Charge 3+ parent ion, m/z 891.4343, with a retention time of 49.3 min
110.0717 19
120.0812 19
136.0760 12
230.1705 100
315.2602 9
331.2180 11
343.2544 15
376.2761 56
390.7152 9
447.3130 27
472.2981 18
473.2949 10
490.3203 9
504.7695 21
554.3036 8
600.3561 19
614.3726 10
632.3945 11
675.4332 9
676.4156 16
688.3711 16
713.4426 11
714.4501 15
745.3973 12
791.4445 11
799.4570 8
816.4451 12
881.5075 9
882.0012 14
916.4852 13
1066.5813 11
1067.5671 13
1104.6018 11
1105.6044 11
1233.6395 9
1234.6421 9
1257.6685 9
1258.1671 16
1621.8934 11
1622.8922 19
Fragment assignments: 376.2761: y1, 490.3203: y2, 614.3726: b4, 816.4451: b6, 473.2949: y2-NH3, 120.0812: Imm-F, 230.1705: tag ion
Candidate: [TMT6plex]-DVLGMAQDEM[Oxidation]AQAFEDWNK[TMT6plex]
ID confidence: more likely than not, 80%
Other candidates: [TMT6plex]-DVLGM[Oxidation]AQDEMAQAFEDWNK[TMT6plex] [less likely, 10%]
Positional isomers that this scan does not fully resolve.
Protein: 6-phosphogluconate dehydrogenase, decarboxylating (PGD, P52209) | Protein positions: 207-225 | Species: Homo sapiens | Precursor neutral mass: 2671.281 Da

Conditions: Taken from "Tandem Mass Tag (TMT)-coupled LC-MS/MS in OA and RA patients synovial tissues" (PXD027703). The sample was taken from Homo sapiens. Conditions of this sample: run type: fraction series; material: synovial tissue; mixed groups: rheumatoid arthritis pools and osteoarthritis pools; extract: high pH reversed-phase peptide fraction. Proteins were subjected to digestion with trypsin. Acquired on Q Exactive with HCD.